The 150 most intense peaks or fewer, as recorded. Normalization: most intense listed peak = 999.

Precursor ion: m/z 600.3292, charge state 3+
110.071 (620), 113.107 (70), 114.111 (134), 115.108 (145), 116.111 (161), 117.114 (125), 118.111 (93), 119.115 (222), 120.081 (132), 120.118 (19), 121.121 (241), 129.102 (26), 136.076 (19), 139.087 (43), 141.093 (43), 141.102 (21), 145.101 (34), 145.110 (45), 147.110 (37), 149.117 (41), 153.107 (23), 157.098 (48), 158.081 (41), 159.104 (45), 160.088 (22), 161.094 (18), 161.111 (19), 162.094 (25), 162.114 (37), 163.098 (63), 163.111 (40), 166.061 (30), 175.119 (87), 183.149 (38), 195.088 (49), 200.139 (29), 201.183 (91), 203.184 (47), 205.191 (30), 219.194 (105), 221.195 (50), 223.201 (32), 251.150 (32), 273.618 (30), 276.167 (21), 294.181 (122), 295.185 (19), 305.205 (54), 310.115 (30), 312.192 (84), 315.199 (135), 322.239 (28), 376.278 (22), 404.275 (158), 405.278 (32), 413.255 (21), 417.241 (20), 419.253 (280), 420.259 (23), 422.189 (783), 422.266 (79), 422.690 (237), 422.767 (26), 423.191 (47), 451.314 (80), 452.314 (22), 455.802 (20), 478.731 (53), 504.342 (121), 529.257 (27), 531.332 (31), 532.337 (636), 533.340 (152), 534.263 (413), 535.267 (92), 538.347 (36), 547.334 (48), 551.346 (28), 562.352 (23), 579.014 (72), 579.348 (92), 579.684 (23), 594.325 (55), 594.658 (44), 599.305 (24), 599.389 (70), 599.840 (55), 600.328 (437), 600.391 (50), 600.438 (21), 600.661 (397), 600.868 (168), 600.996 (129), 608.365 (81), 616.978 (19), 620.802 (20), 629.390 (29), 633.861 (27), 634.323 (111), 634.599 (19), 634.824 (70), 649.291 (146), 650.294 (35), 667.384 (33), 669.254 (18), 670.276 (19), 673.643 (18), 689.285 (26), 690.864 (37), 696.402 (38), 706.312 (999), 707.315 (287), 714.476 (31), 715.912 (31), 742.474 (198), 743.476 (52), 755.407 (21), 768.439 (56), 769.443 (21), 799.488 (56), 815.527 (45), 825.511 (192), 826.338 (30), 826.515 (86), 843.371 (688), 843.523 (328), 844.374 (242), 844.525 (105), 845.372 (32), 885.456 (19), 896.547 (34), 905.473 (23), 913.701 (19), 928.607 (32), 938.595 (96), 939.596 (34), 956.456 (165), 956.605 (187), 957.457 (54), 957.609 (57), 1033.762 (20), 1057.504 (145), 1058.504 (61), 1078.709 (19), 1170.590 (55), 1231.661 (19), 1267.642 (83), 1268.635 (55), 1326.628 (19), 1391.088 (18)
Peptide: [iTRAQ8plex]-NLPLTIHGDGSNTR - 99%
Elemental formula: C69[13C]7H127N24[15N]O25; Cleavages seen: 11 of 13; Observed mass: 1797.966 Da; Residues the ladder does not order: G10-N12
Fragment ions:
110.071 Imm-H
113.107 reporter
114.111 reporter
115.108 reporter
116.111 reporter
117.114 reporter
118.111 reporter
119.115 reporter
120.118 reporter
121.121 reporter
175.119 y1+
195.088 internal-HG
251.150 internal-IH
276.167 y2+
294.181 internal-PLT-H2O
295.185 internal-PLT-H2O 13C
310.115 internal-HGD
312.192 internal-PLT
419.253 b1+
420.259 b1+ 13C
422.189 y8++
422.690 y8++ 13C
423.191 y8++ 13C2
478.731 y9++
504.342 a2+
529.257 y10++
532.337 b2+
533.340 b2+ 13C
534.263 y5+
535.267 y5+ 13C
547.334 b7++
594.325 precursor-H2O+++
594.658 precursor-H2O+++ 13C
600.328 precursor+++
600.661 precursor+++ 13C
600.996 precursor+++ 13C2
629.390 b3+
634.323 y12++
634.824 y12++ 13C
649.291 y6+
650.294 y6+ 13C
689.285 y7-NH3+
690.864 y13++
706.312 y7+
707.315 y7+ 13C
714.476 a4+
742.474 b4+
743.476 b4+ 13C
815.527 a5+
825.511 b5-H2O+
826.338 y8-NH3+
826.515 b5-H2O+ 13C
843.371 y8+
843.523 b5+
844.374 y8+ 13C
844.525 b5+ 13C
845.372 y8+ 13C2
928.607 a6+
938.595 b6-H2O+
939.596 b6-H2O+ 13C
956.456 y9+
956.605 b6+
957.457 y9+ 13C
957.609 b6+ 13C
1057.504 y10+
1058.504 y10+ 13C
1170.590 y11+
1267.642 y12+
1268.635 y12+ 13C

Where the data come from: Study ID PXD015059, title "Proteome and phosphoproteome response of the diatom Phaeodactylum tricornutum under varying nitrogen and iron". The sample was sourced from Phaeodactylum tricornutum. The diatom Phaeodactylum tricornutum was grown under varying iron levels over a diel cycle, or under short-term nitrogen changes with different nitrogen sources. The proteome and phosphoproteome were profiled with iTRAQ labelling to find phosphorylation changes tied to nutrient status. The sample: material: cells; fraction: fraction 4. Mass spectrometer used: LTQ Orbitrap Velos.